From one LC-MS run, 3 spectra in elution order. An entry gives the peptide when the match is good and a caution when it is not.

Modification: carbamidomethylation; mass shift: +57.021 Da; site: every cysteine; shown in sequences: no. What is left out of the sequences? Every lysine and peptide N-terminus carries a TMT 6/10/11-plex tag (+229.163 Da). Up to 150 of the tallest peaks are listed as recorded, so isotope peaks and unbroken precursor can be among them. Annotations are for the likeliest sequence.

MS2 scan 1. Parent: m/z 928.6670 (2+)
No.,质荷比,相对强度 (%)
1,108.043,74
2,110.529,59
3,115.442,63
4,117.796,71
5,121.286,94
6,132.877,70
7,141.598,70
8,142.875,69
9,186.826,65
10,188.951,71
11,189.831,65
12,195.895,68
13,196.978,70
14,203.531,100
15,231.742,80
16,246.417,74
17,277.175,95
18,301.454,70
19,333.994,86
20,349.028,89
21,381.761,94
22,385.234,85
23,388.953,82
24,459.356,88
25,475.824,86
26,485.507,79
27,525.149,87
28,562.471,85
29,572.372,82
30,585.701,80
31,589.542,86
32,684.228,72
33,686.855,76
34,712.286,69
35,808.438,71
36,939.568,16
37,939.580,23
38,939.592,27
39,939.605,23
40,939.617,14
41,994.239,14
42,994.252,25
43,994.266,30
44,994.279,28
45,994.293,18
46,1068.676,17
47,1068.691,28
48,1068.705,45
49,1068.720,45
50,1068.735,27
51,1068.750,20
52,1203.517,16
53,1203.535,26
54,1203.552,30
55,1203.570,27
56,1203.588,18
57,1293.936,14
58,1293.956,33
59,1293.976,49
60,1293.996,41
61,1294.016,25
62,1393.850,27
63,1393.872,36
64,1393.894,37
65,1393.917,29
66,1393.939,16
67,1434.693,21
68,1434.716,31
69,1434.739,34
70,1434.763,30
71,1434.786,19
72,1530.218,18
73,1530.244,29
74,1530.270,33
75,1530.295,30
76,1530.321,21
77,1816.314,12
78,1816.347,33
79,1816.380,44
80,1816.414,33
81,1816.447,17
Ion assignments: none made
Proposed peptide: unidentified

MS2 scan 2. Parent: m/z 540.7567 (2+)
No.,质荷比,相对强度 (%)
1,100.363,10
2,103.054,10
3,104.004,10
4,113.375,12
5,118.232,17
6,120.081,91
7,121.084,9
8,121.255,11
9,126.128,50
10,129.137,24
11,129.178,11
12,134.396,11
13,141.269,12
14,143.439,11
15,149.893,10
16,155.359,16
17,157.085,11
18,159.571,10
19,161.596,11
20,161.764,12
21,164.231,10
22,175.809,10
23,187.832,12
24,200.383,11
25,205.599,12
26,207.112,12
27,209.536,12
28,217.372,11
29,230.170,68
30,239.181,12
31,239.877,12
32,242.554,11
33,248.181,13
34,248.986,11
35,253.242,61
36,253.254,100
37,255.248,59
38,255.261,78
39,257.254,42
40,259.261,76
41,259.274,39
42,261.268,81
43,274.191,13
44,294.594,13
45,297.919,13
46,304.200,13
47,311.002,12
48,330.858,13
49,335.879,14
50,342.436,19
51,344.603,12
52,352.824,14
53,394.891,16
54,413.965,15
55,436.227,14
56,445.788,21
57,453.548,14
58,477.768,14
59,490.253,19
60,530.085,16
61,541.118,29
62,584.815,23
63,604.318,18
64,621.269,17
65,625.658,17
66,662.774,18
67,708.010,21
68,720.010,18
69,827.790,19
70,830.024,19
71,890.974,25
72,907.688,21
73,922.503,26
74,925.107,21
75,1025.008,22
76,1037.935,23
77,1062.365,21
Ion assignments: none made
Proposed peptide: not identified

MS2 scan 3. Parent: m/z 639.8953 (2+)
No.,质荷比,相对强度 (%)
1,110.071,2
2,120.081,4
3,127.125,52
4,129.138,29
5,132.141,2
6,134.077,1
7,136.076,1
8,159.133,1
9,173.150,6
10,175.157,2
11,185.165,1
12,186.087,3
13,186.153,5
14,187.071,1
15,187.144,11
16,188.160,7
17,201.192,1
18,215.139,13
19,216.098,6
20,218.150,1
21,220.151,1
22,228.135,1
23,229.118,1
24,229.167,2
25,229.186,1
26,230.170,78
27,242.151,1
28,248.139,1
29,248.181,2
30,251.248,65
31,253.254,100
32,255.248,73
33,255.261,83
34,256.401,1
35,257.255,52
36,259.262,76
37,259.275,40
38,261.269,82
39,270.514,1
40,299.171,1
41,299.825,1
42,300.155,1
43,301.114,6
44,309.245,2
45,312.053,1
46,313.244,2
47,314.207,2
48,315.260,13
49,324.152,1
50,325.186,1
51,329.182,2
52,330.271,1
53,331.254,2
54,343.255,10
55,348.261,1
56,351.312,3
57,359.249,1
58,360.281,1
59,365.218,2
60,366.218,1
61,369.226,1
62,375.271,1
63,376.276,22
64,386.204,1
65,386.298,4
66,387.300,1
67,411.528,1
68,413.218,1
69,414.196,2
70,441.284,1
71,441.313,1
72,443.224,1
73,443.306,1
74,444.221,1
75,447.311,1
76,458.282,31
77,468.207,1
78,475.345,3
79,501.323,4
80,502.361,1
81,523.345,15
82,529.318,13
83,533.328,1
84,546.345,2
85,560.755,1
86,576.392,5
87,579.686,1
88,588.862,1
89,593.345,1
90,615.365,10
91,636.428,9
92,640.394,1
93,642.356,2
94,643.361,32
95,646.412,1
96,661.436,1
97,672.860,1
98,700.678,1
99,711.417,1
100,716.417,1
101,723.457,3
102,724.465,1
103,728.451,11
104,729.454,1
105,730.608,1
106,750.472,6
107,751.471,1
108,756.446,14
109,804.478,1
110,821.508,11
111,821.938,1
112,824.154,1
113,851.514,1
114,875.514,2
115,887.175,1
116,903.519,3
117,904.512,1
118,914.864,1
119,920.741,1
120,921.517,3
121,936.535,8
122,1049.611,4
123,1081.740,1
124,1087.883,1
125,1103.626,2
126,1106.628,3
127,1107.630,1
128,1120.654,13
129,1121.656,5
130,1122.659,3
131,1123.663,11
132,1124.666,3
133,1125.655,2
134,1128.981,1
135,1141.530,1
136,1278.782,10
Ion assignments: 376.28 y1 +K, 523.35 y2 +F, 636.43 y3 +L, 750.47 y4 +N, 821.51 y5 +A, 936.54 y6 +D, 343.26 b1 +L, 458.28 b2 +D, 529.32 b3 +A, 643.36 b4 +N, 756.45 b5 +L, 903.52 b6 +F, 359.25 y1-NH3, 804.48 y5-NH3, 315.26 a1, 501.32 a3, 615.37 a4, 728.45 a5, 875.51 a6, 1278.78 precursor, 120.08 imm F, 230.17 intact tag, 127.13 tag reporter, 129.14 tag reporter, 729.45 a5 13C, 751.47 y4 13C
Proposed peptide: LDANLFK
Reliability: strong, 85%
Competing matches: none found

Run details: The material is from Mytilus galloprovincialis. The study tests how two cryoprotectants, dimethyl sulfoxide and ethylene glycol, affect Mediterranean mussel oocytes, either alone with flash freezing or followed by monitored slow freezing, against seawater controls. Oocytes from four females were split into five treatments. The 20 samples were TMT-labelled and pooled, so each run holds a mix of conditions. The sample: material: oocytes; multiplexed conditions: seawater control, DMSO 1.5 M, ethylene glycol 1.5 M, each cryoprotectant with flash freezing or monitored slow freezing; fraction: 6. Digestion enzyme: trypsin. Tandem mass spectra were obtained on LTQ Orbitrap Elite.